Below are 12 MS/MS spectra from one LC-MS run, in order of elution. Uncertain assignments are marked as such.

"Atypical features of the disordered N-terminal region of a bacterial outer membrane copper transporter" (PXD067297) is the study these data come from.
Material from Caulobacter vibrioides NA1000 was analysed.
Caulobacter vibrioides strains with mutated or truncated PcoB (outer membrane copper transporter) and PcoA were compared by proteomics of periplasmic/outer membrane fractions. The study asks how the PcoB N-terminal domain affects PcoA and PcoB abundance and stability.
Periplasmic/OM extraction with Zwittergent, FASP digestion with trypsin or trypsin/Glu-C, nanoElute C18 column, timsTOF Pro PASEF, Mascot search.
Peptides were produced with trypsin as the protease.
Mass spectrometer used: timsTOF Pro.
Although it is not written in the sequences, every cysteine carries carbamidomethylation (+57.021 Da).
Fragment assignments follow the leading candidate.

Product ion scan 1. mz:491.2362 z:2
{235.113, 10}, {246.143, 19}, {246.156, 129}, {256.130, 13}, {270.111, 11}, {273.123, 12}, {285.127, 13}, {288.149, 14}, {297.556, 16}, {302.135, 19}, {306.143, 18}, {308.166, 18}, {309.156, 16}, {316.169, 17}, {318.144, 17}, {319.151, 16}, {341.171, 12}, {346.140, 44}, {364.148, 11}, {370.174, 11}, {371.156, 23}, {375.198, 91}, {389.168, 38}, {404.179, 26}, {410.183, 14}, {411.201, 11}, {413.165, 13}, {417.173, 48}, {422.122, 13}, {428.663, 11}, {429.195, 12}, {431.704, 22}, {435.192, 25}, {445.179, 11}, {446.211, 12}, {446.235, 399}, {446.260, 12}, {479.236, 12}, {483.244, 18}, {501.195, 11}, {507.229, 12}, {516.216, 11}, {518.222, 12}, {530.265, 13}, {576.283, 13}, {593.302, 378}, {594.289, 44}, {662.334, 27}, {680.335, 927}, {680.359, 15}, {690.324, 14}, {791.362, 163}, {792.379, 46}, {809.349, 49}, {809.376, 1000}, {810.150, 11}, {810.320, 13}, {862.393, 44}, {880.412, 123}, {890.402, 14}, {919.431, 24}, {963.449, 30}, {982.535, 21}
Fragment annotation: 246.16 [y2+]; 375.20 [y3+]; 446.24 [y4+]; 593.30 [y5+]; 680.34 [y6+]; 809.38 [y7+]; 880.41 [y8+]; 302.14 [b3+]; 389.17 [b4+]; 576.28 [y5-NH3+]; 288.15 [y5-H2O++]; 662.33 [y6-H2O+]; 791.36 [y7-H2O+]; 862.39 [y8-H2O+]; 431.70 [y8-H2O++]; 371.16 [b4-H2O+]; 518.22 [b5-H2O+]; 306.14 [SFA internal]; 346.14 [ESF-H2O internal]; 364.15 [ESF internal]
Candidate: TAESFAEAR (near certain, 99%)
Modifications: none
Calculated monoisotopic mass: 980.4563 Da
Mass error: +1.6 ppm
From protein: M16 family peptidase (CCNA_02661, A0A0H3CB39)
Precursor neutral mass: 980.458 Da

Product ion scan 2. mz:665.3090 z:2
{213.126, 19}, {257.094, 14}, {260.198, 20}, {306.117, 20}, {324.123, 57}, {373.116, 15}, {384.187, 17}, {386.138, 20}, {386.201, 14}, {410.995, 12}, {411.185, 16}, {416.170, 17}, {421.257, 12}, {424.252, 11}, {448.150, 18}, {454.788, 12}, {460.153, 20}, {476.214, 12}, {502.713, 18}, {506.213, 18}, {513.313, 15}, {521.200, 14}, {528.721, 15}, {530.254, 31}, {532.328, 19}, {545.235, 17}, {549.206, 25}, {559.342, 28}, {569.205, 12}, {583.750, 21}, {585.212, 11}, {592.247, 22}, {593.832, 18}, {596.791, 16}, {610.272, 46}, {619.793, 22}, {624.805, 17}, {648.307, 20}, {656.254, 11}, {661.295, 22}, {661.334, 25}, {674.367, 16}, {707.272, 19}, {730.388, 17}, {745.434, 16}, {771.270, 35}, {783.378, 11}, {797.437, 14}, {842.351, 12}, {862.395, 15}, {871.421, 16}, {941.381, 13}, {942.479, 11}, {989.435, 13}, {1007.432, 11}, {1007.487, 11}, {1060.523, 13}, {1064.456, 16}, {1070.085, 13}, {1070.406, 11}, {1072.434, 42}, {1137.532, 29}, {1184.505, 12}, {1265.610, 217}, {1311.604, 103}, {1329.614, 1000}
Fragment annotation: 260.20 [y2+]; 559.34 [y5+]; 674.37 [y6+]; 585.21 [b6+]; 656.25 [b7+]; 771.27 [b8+]; 386.14 [b8++]; 941.38 [b10+]; 1070.41 [b11+]; 592.25 [b12++]; 942.48 [y10-CH4SO+]; 306.12 [b3-H2O+]; 707.27 [b8-CH4SO+]; 1329.61 [precursor+]
Candidate: HGEGGM[Oxidation]ADVAELK (very likely, 90%)
Modifications: oxidation on M6
Calculated monoisotopic mass: 1328.6031 Da
Mass error: +0.3 ppm
From protein: Adenosine 5'-monophosphoramidase (CCNA_02555, A0A0H3CAT7)
Precursor neutral mass: 1328.603 Da

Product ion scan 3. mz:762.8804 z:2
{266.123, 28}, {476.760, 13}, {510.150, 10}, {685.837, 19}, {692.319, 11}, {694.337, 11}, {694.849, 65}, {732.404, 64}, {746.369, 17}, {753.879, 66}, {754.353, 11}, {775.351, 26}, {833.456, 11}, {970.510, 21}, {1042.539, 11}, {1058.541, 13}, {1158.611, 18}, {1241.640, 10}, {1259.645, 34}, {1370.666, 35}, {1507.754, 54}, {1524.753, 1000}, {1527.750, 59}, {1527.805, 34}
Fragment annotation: 732.40 [y6+]; 833.46 [y7+]; 970.51 [y8+]; 1158.61 [y10+]; 1259.65 [y11+]; 266.12 [b2+]; 692.32 [b6+]; 476.76 [y8-H2O++]; 1241.64 [y11-H2O+]; 1370.67 [y12-NH3+]; 685.84 [y12-NH3++]; 775.35 [b7-H2O+]; 753.88 [precursor-H2O++]; 754.35 [precursor-NH3++]
Candidate: HQTTSHTPEALFR (very likely, 90%)
Modifications: none
Calculated monoisotopic mass: 1523.7481 Da
Mass error: -1.2 ppm
From protein: Outer membrane protein assembly factor BamD (bamD, Q9A6U9)
Precursor neutral mass: 1523.746 Da

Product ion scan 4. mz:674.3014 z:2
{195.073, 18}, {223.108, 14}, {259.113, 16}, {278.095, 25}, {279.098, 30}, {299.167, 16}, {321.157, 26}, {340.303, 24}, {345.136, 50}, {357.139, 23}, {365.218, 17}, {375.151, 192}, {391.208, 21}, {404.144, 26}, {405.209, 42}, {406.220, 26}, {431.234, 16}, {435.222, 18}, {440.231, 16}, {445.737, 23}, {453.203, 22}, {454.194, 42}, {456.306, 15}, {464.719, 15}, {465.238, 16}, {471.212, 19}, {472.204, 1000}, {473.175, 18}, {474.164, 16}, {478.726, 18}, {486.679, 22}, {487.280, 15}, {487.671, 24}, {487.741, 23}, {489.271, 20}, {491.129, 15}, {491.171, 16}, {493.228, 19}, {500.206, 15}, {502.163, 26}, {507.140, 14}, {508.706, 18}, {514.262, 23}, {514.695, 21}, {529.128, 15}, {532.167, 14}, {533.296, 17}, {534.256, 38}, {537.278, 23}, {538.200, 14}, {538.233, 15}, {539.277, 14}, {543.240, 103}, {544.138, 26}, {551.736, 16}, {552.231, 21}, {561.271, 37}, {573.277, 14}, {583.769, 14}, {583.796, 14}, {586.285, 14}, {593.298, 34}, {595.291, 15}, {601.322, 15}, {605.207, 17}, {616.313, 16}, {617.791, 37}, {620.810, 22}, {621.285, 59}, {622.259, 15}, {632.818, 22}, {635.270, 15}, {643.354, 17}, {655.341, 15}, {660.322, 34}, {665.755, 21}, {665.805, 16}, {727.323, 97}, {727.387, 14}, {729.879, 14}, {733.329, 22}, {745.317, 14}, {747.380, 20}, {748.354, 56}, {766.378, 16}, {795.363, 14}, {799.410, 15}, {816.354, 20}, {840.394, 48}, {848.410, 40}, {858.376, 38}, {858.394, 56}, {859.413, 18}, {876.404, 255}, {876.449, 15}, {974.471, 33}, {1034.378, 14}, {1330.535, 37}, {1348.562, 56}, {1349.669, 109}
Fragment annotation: 278.10 [y3+]; 375.15 [y4+]; 472.20 [y5+]; 543.24 [y6+]; 727.32 [y8+]; 405.21 [b3+]; 534.26 [b4+]; 621.29 [b5+]; 876.40 [b8+]; 357.14 [y4-H2O+]; 454.19 [y5-H2O+]; 858.39 [b8-H2O+]; 848.41 [a8+]; 665.81 [precursor-NH3++]
Candidate: YLQESPSAPPSGD (very likely, 90%)
Modifications: none
Calculated monoisotopic mass: 1346.5990 Da
Mass error: -8.0 ppm
From protein: Uncharacterized protein (CCNA_02565, A0A0H3CAU9)
Precursor neutral mass: 1346.588 Da

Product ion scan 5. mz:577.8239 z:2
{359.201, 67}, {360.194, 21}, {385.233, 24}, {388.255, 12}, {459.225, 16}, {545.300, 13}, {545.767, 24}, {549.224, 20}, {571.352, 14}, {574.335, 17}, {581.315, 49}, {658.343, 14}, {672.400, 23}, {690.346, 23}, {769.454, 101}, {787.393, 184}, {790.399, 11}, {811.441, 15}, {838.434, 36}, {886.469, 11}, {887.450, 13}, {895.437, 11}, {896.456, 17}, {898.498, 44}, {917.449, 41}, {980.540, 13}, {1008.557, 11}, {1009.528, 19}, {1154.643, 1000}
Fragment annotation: 388.26 [y4+]; 574.34 [y5+]; 581.32 [b6+]; 838.43 [b8+]; 1154.64 [precursor+]
Candidate: GRAPAQWAGLK (very likely, 90%)
Modifications: none
Calculated monoisotopic mass: 1153.6356 Da
Mass error: -2.1 ppm
From protein: ADP-L-glycero-D-manno-heptose-6-epimerase (hldD, A0A0H3C831)
Precursor neutral mass: 1153.633 Da
Further peaks fit a co-eluting peptide: EQEPTVLPSR/2 at m/z 578.30, with 359.20 [y3+]; 571.35 [y5+]; 672.40 [y6+]; 769.45 [y7+]; 898.50 [y8+]

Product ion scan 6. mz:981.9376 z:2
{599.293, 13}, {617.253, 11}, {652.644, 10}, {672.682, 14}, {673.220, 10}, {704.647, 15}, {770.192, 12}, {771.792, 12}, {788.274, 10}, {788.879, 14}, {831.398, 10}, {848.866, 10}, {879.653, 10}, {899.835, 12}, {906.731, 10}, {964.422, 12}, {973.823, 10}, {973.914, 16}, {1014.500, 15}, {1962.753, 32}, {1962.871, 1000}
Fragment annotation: 1014.50 [y9+]; 831.40 [y15++]; 1962.87 [precursor+]
Candidate: DADFSNADINHANFQGAR (toss-up, 60%); else anything else (toss-up, 40%)
Precursor neutral mass: 1961.861 Da

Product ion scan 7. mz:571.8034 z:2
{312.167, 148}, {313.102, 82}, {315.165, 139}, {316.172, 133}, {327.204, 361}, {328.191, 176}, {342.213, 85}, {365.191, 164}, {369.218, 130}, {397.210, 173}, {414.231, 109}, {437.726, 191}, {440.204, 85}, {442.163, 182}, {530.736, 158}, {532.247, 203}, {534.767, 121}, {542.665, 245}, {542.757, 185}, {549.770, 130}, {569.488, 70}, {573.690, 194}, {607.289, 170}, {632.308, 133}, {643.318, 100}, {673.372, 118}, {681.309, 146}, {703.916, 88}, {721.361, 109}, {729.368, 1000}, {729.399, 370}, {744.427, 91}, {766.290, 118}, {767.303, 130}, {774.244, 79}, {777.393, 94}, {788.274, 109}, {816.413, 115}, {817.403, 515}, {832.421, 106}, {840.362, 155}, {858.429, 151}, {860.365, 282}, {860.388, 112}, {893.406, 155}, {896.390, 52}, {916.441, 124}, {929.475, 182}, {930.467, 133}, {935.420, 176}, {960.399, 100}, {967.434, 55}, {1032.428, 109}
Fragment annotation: 632.31 [y5+]; 729.37 [y6+]; 365.19 [y6++]; 816.41 [y7+]; 929.48 [y8+]; 327.20 [b3+]; 414.23 [b4+]; 397.21 [b4-NH3+]; 315.17 [NLS internal]
Candidate: VNLSPSPCLR (very likely, 90%)
Modifications: only the fixed ones
Calculated monoisotopic mass: 1141.5914 Da
Mass error: +0.8 ppm
From protein: AsnC-family transcriptional regulator (CCNA_03270, A0A0H3CEG3)
Precursor neutral mass: 1141.592 Da

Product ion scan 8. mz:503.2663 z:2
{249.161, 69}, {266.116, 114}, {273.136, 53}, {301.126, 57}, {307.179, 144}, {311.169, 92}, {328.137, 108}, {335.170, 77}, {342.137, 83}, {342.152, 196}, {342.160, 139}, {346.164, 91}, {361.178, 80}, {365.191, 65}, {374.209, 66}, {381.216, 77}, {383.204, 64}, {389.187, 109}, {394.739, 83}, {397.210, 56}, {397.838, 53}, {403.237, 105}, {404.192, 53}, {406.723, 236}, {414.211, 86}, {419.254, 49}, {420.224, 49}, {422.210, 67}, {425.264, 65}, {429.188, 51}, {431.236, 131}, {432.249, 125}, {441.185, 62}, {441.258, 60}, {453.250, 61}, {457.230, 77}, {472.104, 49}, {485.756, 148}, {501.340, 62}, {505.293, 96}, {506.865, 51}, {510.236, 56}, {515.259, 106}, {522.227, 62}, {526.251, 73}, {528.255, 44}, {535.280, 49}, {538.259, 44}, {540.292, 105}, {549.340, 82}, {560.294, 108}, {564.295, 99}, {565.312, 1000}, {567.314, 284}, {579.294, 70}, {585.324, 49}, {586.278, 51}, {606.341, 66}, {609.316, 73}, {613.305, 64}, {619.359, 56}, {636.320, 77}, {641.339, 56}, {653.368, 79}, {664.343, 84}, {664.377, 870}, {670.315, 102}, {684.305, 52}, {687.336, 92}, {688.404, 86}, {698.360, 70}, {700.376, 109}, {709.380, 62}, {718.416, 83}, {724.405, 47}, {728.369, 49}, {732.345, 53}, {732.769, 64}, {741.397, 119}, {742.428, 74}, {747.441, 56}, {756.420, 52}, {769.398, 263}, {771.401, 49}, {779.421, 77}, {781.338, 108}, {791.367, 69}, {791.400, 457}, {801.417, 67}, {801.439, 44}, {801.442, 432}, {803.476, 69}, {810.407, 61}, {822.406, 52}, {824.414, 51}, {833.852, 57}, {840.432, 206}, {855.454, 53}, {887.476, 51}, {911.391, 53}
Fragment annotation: 565.31 [y5+]; 664.38 [y6+]; 801.44 [y7+]; 342.16 [b3+]; 732.35 [b7+]
Candidate: GFHVFGSVR (near certain, 98%)
Modifications: none
Calculated monoisotopic mass: 1004.5192 Da
Mass error: -1.1 ppm
From protein: 11-cis retinol dehydrogenase (CCNA_02954, A0A0H3CB30)
Precursor neutral mass: 1004.518 Da

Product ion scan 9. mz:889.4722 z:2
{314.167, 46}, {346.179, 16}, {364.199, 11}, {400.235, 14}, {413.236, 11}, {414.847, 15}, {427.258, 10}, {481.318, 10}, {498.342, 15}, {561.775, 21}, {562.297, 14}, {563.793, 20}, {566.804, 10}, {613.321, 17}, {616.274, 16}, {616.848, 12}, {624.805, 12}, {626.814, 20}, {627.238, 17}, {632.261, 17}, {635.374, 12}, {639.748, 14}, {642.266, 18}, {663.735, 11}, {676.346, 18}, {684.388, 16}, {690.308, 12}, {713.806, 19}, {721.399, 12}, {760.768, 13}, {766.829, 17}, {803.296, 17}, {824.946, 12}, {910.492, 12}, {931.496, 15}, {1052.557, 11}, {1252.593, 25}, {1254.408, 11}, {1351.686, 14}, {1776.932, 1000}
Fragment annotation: 721.40 [y6+]; 1052.56 [y9+]; 562.30 [y10++]; 1252.59 [y11+]; 626.81 [y11++]; 1351.69 [y12+]; 676.35 [y12++]; 824.95 [y15++]; 314.17 [b3+]; 427.26 [b4+]; 910.49 [b9-H2O+]
Candidate: ELALVEATTEKPGTYR (very likely, 90%)
Modifications: none
Calculated monoisotopic mass: 1776.9258 Da
Mass error: +2.3 ppm
From protein: ABC transporter, periplasmic component (CCNA_02275, A0A0H3C9E9)
Precursor neutral mass: 1776.930 Da

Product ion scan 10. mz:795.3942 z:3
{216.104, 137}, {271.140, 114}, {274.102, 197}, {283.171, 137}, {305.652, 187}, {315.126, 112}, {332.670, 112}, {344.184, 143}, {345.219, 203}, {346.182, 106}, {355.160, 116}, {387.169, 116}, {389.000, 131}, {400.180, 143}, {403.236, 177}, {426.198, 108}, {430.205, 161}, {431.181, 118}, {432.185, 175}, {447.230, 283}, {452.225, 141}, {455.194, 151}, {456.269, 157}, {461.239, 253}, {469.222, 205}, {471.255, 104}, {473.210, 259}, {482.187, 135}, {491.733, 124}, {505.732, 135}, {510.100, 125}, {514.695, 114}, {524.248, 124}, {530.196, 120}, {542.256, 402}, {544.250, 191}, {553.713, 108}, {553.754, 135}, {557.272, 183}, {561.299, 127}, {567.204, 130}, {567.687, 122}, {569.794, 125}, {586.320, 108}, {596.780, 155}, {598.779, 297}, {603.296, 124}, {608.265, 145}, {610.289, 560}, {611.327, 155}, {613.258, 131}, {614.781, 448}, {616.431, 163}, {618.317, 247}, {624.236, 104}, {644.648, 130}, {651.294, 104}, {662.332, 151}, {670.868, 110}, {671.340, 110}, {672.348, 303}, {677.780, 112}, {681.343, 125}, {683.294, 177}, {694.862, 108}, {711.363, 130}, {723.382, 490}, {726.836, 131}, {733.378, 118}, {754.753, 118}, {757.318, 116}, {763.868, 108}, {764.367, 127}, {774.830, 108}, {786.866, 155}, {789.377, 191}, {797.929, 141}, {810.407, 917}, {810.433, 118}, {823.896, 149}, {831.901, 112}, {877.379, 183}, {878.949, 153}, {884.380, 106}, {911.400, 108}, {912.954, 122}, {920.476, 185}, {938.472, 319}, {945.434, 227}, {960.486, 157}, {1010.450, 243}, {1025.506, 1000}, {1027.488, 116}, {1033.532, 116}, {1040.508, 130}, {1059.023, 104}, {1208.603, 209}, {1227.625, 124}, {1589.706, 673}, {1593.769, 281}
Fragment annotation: 346.18 [y3+]; 447.23 [y4+]; 610.29 [y5+]; 305.65 [y5++]; 723.38 [y6+]; 810.41 [y7+]; 938.47 [y8+]; 1025.51 [y9+]; 569.79 [y10++]; 271.14 [b3+]; 400.18 [b4+]; 542.26 [b6+]; 945.43 [b10+]; 430.21 [y4-NH3+]; 920.48 [y8-H2O+]; 1208.60 [y11-NH3+]; 711.36 [y13-H2O++]; 912.95 [y17-H2O++]; 524.25 [b6-H2O+]; 789.38 [precursor-H2O+++]
Candidate: NGVEAASQTSTLSLSQSLYTNGR (near certain, 99%)
Modifications: none
Calculated monoisotopic mass: 2383.1615 Da
Mass error: -0.3 ppm
From protein: Type I secretion outer membrane protein RsaFa (rsaFa, A0A0H3C731)
Precursor neutral mass: 2383.161 Da

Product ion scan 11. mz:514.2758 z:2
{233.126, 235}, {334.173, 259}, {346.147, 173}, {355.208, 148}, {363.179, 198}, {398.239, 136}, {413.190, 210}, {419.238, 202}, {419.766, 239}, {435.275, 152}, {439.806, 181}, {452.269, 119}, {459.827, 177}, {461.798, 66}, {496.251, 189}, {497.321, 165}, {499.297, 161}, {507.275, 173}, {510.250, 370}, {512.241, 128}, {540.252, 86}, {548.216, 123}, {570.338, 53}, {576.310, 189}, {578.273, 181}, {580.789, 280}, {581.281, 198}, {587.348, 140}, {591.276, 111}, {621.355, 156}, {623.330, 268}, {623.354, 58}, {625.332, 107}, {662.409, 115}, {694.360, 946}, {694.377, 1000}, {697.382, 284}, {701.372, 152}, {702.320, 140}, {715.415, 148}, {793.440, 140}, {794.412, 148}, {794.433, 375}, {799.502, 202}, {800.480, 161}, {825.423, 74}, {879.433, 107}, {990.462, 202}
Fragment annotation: 363.18 [y3+]; 510.25 [y4+]; 623.33 [y5+]; 694.38 [y6+]; 793.44 [y7+]; 334.17 [b3+]
Candidate: AYVALFGMR (near certain, 99%)
Modifications: none
Calculated monoisotopic mass: 1026.5321 Da
Mass error: +4.8 ppm
From protein: Bcr/CflA family efflux transporter (CCNA_01288, A0A0H3C6Z2)
Precursor neutral mass: 1026.537 Da

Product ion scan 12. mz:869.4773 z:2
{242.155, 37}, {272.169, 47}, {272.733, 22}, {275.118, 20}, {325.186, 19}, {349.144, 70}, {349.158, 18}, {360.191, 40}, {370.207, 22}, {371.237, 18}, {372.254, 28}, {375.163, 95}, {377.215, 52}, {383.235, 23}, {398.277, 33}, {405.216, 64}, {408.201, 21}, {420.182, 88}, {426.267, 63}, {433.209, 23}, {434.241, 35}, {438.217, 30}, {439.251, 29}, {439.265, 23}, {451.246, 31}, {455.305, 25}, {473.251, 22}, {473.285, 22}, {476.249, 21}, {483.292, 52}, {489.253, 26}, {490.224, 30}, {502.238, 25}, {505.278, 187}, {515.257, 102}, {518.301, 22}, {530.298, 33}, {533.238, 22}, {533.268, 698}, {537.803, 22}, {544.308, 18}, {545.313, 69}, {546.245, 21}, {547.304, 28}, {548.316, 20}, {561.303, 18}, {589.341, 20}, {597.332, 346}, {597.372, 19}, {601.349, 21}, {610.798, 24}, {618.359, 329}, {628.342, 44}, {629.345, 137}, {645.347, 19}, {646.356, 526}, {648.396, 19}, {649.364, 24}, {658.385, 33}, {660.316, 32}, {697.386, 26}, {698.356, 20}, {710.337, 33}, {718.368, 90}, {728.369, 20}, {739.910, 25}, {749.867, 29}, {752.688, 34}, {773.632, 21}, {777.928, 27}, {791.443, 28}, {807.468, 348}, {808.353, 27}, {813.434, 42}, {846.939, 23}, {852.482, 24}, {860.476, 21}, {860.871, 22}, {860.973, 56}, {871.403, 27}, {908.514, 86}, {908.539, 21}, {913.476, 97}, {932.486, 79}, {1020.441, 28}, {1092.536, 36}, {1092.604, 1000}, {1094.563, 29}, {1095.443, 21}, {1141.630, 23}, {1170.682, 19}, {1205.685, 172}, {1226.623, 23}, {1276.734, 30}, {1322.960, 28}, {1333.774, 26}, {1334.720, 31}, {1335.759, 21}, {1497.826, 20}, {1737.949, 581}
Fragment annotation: 272.17 [y2+]; 371.24 [y3+]; 597.33 [y5+]; 807.47 [y7+]; 908.51 [y8+]; 1092.60 [y10+]; 1205.69 [y11+]; 1276.73 [y12+]; 1333.77 [y13+]; 242.16 [b3+]; 405.22 [b4+]; 533.27 [b6+]; 646.36 [b7+]; 1141.63 [b12+]; 537.80 [y10-H2O++]; 658.39 [y13-H2O++]; 739.91 [y14-H2O++]; 515.26 [b6-H2O+]; 628.34 [b7-H2O+]; 913.48 [b10-H2O+]; 377.22 [a4+]; 505.28 [a6+]; 618.36 [a7+]; 860.48 [precursor-H2O++]; 860.97 [precursor-NH3++]; 1737.95 [precursor+]; 439.25 [LPEV internal]
Candidate: IAGYGALPSTPLPEVPR (near certain, 99%)
Modifications: none
Calculated monoisotopic mass: 1736.9461 Da
Mass error: -3.5 ppm
From protein: Phenylalanine--tRNA ligase beta subunit (pheT, Q9A9E5)
Precursor neutral mass: 1736.940 Da